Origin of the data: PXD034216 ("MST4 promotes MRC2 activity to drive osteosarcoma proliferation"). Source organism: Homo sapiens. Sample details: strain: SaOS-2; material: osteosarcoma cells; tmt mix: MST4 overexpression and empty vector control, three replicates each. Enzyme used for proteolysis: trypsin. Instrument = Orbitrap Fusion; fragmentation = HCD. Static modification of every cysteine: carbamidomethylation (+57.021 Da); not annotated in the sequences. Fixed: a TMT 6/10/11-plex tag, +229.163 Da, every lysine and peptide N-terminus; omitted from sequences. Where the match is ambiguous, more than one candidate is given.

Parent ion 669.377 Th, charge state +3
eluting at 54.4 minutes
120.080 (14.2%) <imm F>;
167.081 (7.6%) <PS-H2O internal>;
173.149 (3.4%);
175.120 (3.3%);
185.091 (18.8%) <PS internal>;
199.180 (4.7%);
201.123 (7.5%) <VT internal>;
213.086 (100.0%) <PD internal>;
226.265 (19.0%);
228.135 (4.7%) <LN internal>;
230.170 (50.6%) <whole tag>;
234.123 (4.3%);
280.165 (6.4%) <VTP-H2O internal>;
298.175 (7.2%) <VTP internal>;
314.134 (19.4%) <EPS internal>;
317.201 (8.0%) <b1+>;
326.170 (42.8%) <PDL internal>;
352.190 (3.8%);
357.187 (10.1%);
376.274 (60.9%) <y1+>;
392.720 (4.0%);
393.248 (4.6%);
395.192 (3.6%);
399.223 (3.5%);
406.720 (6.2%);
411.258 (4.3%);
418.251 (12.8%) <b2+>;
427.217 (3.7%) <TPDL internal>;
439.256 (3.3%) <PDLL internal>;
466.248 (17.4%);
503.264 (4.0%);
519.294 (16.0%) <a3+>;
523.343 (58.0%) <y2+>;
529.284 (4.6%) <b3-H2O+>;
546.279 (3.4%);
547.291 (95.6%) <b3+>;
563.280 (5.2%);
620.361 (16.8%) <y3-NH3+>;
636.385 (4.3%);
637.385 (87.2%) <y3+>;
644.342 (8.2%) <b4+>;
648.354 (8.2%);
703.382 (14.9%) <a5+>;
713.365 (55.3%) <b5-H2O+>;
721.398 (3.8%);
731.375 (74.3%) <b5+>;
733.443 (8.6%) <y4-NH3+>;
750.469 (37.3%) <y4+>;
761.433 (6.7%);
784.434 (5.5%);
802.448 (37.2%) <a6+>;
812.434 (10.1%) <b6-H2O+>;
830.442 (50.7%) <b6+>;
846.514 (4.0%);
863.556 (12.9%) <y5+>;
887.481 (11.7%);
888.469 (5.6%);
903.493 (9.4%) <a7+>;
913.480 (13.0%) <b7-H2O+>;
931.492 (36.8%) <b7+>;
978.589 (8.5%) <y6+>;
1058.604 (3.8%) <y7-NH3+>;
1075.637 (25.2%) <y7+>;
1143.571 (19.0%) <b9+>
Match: STEPSVTPDLLNFK
Confidence: 0.99
Chemical formula: C85[13C]8H150N18[15N]2O28
Theoretical neutral mass: 2005.1138 Da
Intensity explained: 87%
Species: Homo sapiens
Measured neutral mass: 2005.109 Da
Stretches of unproven order: none